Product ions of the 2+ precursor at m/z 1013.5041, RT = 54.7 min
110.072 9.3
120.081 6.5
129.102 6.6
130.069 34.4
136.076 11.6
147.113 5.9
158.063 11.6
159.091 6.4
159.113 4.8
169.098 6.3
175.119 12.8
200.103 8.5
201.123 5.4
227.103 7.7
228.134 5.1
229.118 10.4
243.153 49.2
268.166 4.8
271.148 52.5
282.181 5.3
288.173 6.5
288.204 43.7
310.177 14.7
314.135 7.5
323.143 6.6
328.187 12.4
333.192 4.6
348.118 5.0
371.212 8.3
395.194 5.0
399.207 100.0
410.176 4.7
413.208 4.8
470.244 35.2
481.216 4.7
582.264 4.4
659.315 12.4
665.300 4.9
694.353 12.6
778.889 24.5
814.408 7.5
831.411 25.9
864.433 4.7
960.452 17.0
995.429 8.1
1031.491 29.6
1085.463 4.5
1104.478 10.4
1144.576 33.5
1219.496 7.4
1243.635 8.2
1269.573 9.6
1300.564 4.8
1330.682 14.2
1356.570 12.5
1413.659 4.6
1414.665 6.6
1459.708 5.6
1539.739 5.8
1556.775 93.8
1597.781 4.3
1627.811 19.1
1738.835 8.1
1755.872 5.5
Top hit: (+26)-MLQAPESVLAEHYQDLR - strong, 90%
Theoretical neutral mass: 2024.9990 Da
Precursor error: -2.6 ppm
From protein: Nucleoside diphosphate kinase, mitochondrial (NME4, O00746)
Protein's organism: Homo sapiens
Measured neutral mass: 2024.994 Da
Fragment annotation: H immonium at 110.072 | a1 at 130.069 | Y immonium at 136.076 | b1 at 158.063 | int AP at 169.098 | y1 at 175.119 | int QA at 200.103 | int DL-CO at 201.123 | int PE at 227.103 | int DL at 229.118 | a2 at 243.153 | b2 at 271.148 | y2 at 288.204 | int PES at 314.135 | a3 at 371.212 | b3 at 399.207 | b4 at 470.244 | y5 at 694.353 | y13²⁺ at 778.889 | y14²⁺ at 814.408 | y6 at 831.411 | b8-H2O at 864.433 | y7 at 960.452 | y8 at 1031.491 | y9 at 1144.576 | y10 at 1243.635 | y11 at 1330.682 | y12 at 1459.708 | y13-NH3 at 1539.739 | y13 at 1556.775 | y14 at 1627.811 | y15 at 1755.872

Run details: The sample was sourced from Homo sapiens. The sample: strain: HEK293T; material: cells; treatment: bait: NME4. Digested with trypsin. Precursors were fragmented using HCD; instrument: Q Exactive HF.